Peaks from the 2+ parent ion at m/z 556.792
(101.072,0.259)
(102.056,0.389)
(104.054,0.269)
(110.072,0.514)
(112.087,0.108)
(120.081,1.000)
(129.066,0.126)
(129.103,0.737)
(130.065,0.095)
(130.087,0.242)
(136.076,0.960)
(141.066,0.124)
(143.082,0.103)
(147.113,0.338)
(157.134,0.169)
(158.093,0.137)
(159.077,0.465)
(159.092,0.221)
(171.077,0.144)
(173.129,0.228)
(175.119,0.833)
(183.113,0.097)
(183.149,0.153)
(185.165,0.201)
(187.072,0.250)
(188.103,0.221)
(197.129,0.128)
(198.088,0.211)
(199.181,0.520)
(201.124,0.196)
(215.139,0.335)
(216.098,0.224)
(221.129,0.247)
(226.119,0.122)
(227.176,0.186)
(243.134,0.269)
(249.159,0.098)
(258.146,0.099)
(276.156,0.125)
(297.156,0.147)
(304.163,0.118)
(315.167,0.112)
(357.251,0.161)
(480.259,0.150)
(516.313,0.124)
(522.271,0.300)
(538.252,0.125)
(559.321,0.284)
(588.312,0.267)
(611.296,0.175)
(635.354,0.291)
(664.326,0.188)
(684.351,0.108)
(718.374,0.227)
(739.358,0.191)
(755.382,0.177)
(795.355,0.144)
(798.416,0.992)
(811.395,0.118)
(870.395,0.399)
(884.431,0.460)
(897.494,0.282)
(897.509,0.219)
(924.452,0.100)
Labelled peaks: y1 +R (175.119), y2 +E (304.163), y4 +AF (522.271), y5 +I (635.354), y6 +Y (798.416), b2 +NT (216.098), b3 +V (315.167), y1-NH3 (158.093), b2-H2O (198.088), b3-H2O (297.156), a2 (188.103), immonium E (102.056), immonium R-NH3 (112.087), immonium F (120.081), immonium Y (136.076)
Best hit: NTVYIAFER
Match confidence: very strong
Mods: none | Molecular formula: C51H77N13O15 | Bond coverage: 6 of 8 | From protein: Sodium stibogluconate resistance protein (Tb07.27E10.660, Q57ZF5) | Taxon: Trypanosoma brucei | Observed mass: 1111.569 Da | Residues the ladder does not order: N1-T2, A6-F7

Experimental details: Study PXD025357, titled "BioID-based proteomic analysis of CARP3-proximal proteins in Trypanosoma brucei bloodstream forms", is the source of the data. This one is from Trypanosoma brucei. The sample: material: cells; time: bloodstream form. The protein sample was treated with trypsin for digestion. Data acquired on Q Exactive. Fragments with a clear isotope pattern were recalculated as singly charged ions.